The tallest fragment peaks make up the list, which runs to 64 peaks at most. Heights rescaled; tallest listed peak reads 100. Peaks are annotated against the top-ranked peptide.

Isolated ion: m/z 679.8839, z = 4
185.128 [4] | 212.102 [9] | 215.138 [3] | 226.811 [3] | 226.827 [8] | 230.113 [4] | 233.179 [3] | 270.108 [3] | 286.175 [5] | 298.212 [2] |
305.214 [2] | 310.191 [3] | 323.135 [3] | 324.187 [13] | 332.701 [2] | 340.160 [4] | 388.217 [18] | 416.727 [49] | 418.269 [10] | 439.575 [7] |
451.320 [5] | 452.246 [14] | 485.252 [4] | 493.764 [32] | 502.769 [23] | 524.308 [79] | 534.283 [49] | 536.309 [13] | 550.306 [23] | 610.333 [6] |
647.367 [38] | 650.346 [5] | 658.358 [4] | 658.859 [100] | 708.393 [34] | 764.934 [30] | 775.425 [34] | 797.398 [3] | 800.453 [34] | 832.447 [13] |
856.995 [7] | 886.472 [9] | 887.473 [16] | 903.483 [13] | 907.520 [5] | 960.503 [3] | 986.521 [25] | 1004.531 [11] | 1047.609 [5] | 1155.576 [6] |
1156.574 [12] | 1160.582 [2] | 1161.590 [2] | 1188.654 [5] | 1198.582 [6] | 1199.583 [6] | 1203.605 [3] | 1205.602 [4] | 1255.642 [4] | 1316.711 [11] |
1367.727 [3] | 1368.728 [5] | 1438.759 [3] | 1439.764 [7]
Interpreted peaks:
451.32 y1
418.27 y4^2+
1047.61 y6
524.31 y6^2+
388.22 y7^3+
610.33 y8^2+
1316.71 y9
658.86 y9^2+
439.58 y9^3+
708.39 y10^2+
764.93 y11^2+
800.45 y12^2+
857.00 y13^2+
907.52 y14^2+
534.28 b2
647.37 b3
775.43 b4
832.45 b5
903.48 b6
1004.53 b7
1188.65 b9
650.35 y9-NH3^2+
986.52 b7-H2O
185.13 LA internal
212.10 GAT-H2O internal
215.14 TL internal
230.11 GAT internal
270.11 PGD internal
286.18 ATL internal
298.21 LAI internal
305.21 intact tag
Proposed sequence: (+304.21)-NDLQGATLAIVPGDPDRVEK(+304.21)
Match confidence: very high, 99%
Also possible: -
Mass error: +0.5 ppm
Backbone bonds with an ion: 15 of 19
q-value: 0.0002
Order not fixed by the main ion series: N1-D2, P15-D16, R17-E19

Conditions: Proteins were digested with trypsin. Acquisition was done on Orbitrap Fusion Lumos.